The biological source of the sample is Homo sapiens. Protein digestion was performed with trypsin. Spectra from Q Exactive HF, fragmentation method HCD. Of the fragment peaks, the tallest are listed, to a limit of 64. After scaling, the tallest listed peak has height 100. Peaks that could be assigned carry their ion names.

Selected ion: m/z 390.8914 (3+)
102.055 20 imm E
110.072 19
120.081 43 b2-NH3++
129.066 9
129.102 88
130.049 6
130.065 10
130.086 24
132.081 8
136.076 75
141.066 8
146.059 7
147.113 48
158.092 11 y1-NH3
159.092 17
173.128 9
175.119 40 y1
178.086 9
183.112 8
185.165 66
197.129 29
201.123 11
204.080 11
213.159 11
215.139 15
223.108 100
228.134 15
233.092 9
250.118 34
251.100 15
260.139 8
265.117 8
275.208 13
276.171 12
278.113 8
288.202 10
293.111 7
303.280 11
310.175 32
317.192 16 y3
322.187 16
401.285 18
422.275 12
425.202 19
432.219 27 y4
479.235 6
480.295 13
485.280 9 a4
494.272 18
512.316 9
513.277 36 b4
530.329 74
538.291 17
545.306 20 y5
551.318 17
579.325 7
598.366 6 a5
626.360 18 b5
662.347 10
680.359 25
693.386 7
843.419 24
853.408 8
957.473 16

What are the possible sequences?
RVQELLDAAR (prob. 99%)